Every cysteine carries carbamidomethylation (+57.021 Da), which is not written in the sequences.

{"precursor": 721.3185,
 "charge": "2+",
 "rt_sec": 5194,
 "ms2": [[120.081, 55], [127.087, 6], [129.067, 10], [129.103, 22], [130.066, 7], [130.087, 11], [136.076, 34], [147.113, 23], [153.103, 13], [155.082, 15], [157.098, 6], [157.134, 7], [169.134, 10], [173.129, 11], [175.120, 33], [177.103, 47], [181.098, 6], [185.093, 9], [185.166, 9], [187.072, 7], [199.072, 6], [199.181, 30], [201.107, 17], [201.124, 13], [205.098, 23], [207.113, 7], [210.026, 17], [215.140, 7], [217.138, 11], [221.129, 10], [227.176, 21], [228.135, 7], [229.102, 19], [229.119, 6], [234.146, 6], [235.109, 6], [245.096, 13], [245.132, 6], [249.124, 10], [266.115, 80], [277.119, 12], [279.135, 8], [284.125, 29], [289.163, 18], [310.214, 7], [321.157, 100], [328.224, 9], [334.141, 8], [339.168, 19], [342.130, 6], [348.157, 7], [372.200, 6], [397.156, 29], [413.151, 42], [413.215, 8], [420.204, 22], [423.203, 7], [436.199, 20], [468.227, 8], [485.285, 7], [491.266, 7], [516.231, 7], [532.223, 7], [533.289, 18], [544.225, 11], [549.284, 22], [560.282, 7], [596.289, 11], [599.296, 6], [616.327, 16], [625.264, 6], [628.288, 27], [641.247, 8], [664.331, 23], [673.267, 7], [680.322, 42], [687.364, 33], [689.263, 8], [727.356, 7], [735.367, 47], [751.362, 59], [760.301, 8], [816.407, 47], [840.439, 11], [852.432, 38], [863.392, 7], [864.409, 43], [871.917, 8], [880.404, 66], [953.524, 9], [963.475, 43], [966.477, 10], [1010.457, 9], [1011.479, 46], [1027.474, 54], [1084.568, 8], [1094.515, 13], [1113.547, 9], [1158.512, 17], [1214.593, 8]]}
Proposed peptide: EGPMFEAMIM(+15.99)NR
Reliability: leaning, 65%
Runners-up: EGPMFEAM(+15.99)IMNR (doubtful, 30%)
Precursor neutral mass: 1440.622 Da
Ions assigned for the first candidate: 120.081 = immonium F, 175.120 = y1, 187.072 = b2, 266.115 = b3-H2O, 284.125 = b3, 289.163 = y2, 348.157 = FEA internal, 372.200 = y3-CH4SO, 397.156 = b4-H2O, 436.199 = y3, 485.285 = y4-CH4SO, 544.225 = b5-H2O, 549.284 = y4, 596.289 = y10-CH4SO 2+, 616.327 = y5-CH4SO, 628.288 = y10 2+, 673.267 = b6-H2O, 680.322 = y5, 687.364 = y6-CH4SO, 751.362 = y6, 816.407 = y7-CH4SO, 880.404 = y7, 963.475 = y8-CH4SO, 1010.457 = y8-NH3, 1027.474 = y8, 1094.515 = y9-CH4SO, 1158.512 = y9

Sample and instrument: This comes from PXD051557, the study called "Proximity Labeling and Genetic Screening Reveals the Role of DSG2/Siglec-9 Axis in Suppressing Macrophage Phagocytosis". The sample was obtained from Homo sapiens. The proteins underwent trypsin digestion. The mass spectrometer used was Q Exactive, with HCD as the fragmentation method.